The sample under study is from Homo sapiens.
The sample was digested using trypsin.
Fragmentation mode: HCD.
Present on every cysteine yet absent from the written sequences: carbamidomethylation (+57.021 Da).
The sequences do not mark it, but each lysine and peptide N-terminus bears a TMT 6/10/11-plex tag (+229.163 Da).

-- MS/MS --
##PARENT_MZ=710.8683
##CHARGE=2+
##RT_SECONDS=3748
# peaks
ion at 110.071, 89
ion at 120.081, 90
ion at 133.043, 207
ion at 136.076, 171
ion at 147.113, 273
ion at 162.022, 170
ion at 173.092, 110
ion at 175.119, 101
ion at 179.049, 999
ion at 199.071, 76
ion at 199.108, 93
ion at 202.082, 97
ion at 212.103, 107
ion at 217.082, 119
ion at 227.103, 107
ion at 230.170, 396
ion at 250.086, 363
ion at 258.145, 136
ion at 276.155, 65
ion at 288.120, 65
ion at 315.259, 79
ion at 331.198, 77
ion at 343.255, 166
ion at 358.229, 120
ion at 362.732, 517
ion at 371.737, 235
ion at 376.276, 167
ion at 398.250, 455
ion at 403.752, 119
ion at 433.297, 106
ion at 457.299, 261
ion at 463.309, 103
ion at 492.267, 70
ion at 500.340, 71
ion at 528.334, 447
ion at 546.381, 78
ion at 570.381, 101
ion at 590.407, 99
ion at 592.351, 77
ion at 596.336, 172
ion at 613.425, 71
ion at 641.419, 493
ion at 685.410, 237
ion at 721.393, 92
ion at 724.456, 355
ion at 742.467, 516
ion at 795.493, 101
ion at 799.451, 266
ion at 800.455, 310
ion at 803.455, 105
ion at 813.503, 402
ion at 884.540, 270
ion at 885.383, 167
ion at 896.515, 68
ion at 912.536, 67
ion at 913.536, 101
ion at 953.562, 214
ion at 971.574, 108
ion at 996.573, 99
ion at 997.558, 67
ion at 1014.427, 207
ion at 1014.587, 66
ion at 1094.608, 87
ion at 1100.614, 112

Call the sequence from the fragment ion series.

The precursor at m/z 710.8683, charge 2+, has a neutral mass of 1419.722 Da.

b series | from N-terminus | start H+ (1.007):
b1 343.255: +342.248 = L/I with the terminal +229.16
b2 457.299: +114.044 = N
b3 528.334: +71.035 = A
b4 641.419: +113.085 = L/I
b5 742.467: +101.048 = T
b6 813.503: +71.036 = A
b7 884.540: +71.037 = A
b8 971.574: +87.034 = S
b9 1100.614: +129.040 = E
Step from the last b ion to MH+ less water: 302.10 = an open gap

From these steps alone: LNALTAASE[302.10 Da]. L is written for L/I.

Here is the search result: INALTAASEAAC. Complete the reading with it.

- AAC[Carbamidomethyl]: calculated 302.105, observed 302.10
Peptide mass: 1419.723 Da (calculated).

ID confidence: 99%
Fragment assignments: 133.043 Imm-C(cam), 173.092 internal TA, 179.049 y1+, 199.071 internal SE-H2O, 217.082 internal SE, 230.170 whole tag, 250.086 y2+, 288.120 internal ASE, 315.259 a1+, 343.255 b1+, 457.299 b2+, 500.340 a3+, 528.334 b3+, 613.425 a4+, 641.419 b4+, 724.456 b5-H2O+, 742.467 b5+, 795.493 b6-H2O+, 813.503 b6+, 884.540 b7+, 953.562 b8-H2O+, 971.574 b8+, 1100.614 b9+